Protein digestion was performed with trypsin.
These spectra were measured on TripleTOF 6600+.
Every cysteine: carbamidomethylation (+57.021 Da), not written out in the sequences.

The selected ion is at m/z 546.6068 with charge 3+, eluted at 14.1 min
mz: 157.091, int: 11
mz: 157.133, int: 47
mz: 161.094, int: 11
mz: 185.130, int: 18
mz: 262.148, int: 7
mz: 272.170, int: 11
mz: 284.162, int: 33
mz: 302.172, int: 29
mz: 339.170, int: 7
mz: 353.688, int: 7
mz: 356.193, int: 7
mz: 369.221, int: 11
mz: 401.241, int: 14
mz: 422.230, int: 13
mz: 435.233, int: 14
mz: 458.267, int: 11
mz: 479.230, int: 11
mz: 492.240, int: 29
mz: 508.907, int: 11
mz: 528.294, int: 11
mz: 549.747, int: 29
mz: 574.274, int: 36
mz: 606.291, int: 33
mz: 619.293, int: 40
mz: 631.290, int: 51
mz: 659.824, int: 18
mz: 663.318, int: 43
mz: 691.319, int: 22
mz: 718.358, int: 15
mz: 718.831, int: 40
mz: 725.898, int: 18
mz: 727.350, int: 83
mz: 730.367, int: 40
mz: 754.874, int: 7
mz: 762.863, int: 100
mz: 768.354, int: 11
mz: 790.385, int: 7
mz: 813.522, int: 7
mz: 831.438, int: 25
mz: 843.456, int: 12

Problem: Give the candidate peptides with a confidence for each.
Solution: IAQNLDNYRDYPR [0.99]

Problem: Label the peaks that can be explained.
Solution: [(157.133, "a2"), (185.130, "b2"), (272.170, "y2"), (353.688, "y5++"), (356.193, "int. QNL"), (435.233, "y3"), (492.240, "y7++"), (549.747, "y8++"), (606.291, "y9++"), (663.318, "y10++"), (718.831, "y11-NH3++"), (727.350, "y11++"), (762.863, "y12++")]

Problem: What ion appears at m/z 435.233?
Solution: At m/z 435.233 the ion is y3, which denotes the last 3 residues (YPR), charge 1+.

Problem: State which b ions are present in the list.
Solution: b2.

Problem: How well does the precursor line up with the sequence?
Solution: The calculated value is m/z 546.6059, and the resulting error is +1.7 ppm.